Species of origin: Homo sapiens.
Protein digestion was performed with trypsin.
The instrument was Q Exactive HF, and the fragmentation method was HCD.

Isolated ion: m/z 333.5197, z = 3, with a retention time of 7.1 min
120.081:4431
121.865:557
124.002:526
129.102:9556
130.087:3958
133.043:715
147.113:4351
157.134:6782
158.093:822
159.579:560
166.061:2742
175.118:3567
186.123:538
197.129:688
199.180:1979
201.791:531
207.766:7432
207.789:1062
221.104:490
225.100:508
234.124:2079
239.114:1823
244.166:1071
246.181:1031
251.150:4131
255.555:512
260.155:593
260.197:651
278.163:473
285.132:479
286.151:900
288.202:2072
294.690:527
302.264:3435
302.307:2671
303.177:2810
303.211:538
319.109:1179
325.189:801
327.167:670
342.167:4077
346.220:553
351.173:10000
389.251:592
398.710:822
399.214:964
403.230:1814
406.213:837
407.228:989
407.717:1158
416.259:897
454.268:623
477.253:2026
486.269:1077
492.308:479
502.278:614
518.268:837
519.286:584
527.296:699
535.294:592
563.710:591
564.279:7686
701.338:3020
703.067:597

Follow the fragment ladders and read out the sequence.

Given a precursor m/z of 333.5197 and a charge of 3+, the neutral mass equals 997.537 Da.

y series (read from the C-terminus; start 19.018, water plus a proton):
y1 147.113: +128.095 = K
y2 246.181: +99.068 = V
y3 406.213: +160.032 = C(+57.02)
y4 477.253: +71.040 = A
y5 564.279: +87.026 = S
y6 701.338: +137.059 = H
The whole peptide (MH+) lies 297.21 above the last y ion, matching a gap that this step does not resolve

That gives (297.21 Da)HSAC(+57.02)VK; these steps do not settle the rest.

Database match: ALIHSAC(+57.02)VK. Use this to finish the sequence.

- ALI: calculated 297.205, observed 297.21
Its calculated mass is 997.538 Da, and the precursor gives 997.537.

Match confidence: high
Ions assigned: 129.102 (y1-H2O), 130.087 (y1-NH3), 133.043 (immonium C(cam)), 147.113 (y1), 157.134 (a2), 246.181 (y2), 319.109 (int SAC(+57.02)), 342.167 (y6-H2O 2+), 351.173 (y6 2+), 398.710 (y7-H2O 2+), 406.213 (y3), 407.717 (y7 2+), 477.253 (y4), 564.279 (y5), 701.338 (y6)